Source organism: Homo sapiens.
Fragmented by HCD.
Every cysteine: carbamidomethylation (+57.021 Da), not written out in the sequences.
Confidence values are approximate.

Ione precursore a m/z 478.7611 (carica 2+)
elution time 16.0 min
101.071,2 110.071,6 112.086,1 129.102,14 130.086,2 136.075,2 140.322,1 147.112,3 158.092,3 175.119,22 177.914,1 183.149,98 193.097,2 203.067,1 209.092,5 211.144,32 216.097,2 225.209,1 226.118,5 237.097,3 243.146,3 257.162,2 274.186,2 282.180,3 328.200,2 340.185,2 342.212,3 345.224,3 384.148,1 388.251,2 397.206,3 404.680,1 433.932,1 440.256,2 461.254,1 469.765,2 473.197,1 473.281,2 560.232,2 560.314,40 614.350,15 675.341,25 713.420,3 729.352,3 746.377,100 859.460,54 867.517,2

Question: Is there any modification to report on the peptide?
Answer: Nope.

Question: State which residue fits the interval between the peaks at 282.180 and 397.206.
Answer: Gap: 115.026 | Match: aspartate (D) | Residue mass: 115.027

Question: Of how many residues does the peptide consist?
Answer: Residues: 9.

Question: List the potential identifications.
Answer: PLADSQAVR
P(correct): 0.99

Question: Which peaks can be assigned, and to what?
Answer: 746.38 = y7; 183.15 = a2; 859.46 = y8; 560.31 = y5; 211.14 = b2; 675.34 = y6; 175.12 = y1; 345.22 = y3; 729.35 = y7-NH3; 282.18 = b3; 158.09 = y1-NH3; 397.21 = b4; 473.28 = y4; 274.19 = y2; 328.20 = y3-NH3; 216.10 = SQ internal; 257.16 = y2-NH3; 101.07 = Q immonium; 203.07 = DS internal; 112.09 = R-NH3 immonium

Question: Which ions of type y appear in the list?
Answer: y1, y2, y3, y4, y5, y6, y7 and y8.

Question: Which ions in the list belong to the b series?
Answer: b2, b3 and b4.

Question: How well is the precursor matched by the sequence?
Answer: A theoretical m/z of 478.7616 puts the error at -1.1 ppm.